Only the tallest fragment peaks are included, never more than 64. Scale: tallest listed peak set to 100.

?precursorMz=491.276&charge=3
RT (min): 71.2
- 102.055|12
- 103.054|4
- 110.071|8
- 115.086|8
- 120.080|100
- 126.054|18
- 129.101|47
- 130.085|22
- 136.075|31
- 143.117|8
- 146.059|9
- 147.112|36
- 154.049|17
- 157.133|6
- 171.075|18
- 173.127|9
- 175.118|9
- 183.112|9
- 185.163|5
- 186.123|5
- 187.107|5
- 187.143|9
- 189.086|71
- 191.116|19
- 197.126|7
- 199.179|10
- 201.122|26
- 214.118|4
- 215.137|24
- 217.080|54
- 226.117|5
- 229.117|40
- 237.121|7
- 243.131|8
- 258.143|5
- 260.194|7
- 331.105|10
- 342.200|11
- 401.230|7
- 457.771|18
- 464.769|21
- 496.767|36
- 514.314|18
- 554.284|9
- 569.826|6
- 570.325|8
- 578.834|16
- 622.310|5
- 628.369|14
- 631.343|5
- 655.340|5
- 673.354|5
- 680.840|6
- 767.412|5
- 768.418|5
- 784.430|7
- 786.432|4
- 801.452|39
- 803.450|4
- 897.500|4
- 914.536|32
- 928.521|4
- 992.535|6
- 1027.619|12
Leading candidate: SEVEILGIREAQK
Match probability: 0.99
Calculated mass: 1470.8042 Da
Share of listed intensity explained: 44%
Backbone bonds with an ion: 7 of 12
What each peak is:
147.112,y1
631.343,y5
801.452,y7
401.230,y7(2+)
914.536,y8
457.771,y8(2+)
1027.619,y9
514.314,y9(2+)
578.834,y10(2+)
628.369,y11(2+)
217.080,b2
129.101,y1-H2O
130.085,y1-NH3
258.143,y2-NH3
784.430,y7-NH3
569.826,y10-H2O(2+)
570.325,y10-NH3(2+)
189.086,a2
342.200,int. VEI
102.055,Imm-E

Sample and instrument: Recorded for this sample: organism: Homo sapiens; material: dental calculus (archaeological). The peptides come from proteins digested with trypsin. Note that the data were acquired on Q Exactive Plus with HCD fragmentation.